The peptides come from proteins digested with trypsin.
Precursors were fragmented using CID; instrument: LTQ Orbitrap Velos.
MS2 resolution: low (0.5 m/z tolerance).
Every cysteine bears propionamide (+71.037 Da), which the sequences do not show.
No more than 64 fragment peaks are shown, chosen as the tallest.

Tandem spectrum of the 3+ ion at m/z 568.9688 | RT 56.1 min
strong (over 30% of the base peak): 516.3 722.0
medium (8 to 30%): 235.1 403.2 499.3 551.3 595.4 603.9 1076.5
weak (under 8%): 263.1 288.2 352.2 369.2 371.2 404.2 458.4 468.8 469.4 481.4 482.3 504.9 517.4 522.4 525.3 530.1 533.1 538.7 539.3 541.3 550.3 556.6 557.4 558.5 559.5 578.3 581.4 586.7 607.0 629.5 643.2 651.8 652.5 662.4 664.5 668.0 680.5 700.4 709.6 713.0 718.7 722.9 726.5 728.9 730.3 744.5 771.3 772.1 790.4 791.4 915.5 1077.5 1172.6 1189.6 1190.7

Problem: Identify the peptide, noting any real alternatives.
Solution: {"VGITQYQGNDLIDLR": "99%"}

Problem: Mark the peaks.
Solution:
288.2 → y2
371.2 → b4
403.2 → y3
404.2 → y3 iso1
458.4 → y8++
499.3 → b5
516.3 → y4
517.4 → y4 iso1
522.4 → y9++
595.4 → b11++
603.9 → y10++
629.5 → y5
651.8 → b12++
662.4 → b6
668.0 → y11++
726.5 → y6-H2O
744.5 → y6
790.4 → b7
791.4 → b7 iso1
915.5 → y8
1076.5 → b10
1077.5 → b10 iso1
1172.6 → b11-NH3
1189.6 → b11
1190.7 → b11 iso1

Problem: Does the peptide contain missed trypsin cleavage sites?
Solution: None.